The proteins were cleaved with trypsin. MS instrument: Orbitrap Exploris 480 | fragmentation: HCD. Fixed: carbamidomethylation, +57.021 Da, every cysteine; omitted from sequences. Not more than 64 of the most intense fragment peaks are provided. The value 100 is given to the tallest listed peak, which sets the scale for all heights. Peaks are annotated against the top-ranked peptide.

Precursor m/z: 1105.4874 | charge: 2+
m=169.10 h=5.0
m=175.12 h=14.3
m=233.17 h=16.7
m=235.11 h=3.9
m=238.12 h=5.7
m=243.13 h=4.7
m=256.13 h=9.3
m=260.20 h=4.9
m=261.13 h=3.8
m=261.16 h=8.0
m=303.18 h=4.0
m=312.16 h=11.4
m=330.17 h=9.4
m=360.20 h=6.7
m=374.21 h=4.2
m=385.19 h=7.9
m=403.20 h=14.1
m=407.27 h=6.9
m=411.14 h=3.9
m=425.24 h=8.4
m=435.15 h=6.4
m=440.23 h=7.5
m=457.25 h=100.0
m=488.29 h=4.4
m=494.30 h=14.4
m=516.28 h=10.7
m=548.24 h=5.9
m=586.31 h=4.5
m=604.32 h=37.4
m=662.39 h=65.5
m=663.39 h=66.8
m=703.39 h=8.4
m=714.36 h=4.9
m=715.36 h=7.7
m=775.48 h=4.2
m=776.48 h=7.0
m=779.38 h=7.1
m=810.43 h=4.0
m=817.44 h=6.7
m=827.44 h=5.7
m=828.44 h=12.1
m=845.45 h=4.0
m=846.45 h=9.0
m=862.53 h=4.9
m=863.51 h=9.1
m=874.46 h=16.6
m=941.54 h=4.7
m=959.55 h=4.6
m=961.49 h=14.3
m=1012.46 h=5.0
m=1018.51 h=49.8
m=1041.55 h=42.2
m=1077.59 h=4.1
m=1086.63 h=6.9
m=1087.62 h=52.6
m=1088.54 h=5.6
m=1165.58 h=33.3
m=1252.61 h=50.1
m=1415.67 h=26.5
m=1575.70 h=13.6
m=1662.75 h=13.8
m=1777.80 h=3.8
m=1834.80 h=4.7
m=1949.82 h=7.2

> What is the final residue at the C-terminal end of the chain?
R, that is, arginine.

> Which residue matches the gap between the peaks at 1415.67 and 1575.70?
The spacing comes out at 160.03. That corresponds to cysteine (C) with carbamidomethylation, residue mass 160.03.

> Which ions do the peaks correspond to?
y1 175.12, a2 233.17, internal SF 235.11, b2 261.16, y3 303.18, y4 360.20, internal SCY 411.14, internal FDGD 435.15, y5-NH3 440.23, y5 457.25, b5 548.24, y6 604.32, y7 703.39, y8 817.44, y9 874.46, y10 961.49, y11 1018.51, y12 1165.58, y13 1252.61, y14 1415.67, y15 1575.70, y16 1662.75, y18 1834.80, y19 1949.82

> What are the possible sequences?
LFDGDSCYSFGSGNVFPGGAR (confidence 99%)

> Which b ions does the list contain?
b2 and b5.